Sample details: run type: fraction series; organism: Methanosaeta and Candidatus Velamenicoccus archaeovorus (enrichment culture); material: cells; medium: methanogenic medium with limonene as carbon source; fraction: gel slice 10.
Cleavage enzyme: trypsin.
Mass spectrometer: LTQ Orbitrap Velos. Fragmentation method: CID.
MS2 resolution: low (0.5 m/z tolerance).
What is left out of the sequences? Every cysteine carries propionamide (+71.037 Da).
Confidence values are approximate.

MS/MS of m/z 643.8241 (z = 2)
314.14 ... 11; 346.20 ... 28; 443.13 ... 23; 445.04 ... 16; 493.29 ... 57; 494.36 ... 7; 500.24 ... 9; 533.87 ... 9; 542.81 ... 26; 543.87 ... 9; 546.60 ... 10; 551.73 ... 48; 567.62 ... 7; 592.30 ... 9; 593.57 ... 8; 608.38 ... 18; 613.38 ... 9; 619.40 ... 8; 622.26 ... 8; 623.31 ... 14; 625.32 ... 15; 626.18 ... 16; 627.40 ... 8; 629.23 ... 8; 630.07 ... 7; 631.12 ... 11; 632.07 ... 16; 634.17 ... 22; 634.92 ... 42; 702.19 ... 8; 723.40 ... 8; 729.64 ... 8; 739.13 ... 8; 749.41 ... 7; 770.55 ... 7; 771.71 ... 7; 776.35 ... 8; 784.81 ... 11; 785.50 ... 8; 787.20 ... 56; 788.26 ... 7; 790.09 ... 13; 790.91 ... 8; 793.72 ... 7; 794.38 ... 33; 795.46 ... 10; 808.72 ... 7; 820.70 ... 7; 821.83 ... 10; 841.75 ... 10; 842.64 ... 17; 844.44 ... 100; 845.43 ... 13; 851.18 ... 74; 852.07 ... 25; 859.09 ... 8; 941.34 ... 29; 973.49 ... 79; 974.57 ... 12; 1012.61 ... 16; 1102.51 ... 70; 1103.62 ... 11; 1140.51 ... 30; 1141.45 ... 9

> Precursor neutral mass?
That works out to 1285.634 Da: (m/z − 1.00728) × 2.

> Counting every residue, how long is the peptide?
Residue count: 11.

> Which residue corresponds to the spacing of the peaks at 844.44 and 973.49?
Delta = 129.05; match: glutamate (E) (residue mass 129.04).

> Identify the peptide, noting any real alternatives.
ALEEGFFFAQK
Assignment confidence: near certain
Competing matches: none

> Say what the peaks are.
314.14 is b3, 346.20 is y3, 443.13 is b4, 493.29 is y4, 494.36 is y4 13C, 500.24 is b5, 551.73 is y9++, 608.38 is y10++, 623.31 is y5-NH3, 629.23 is b6-H2O, 634.92 is precursor-H2O++, 776.35 is b7-H2O, 794.38 is b7, 795.46 is b7 13C, 844.44 is y7, 845.43 is y7 13C, 941.34 is b8, 973.49 is y8, 974.57 is y8 13C, 1012.61 is b9, 1102.51 is y9, 1103.62 is y9 13C, 1140.51 is b10, 1141.45 is b10 13C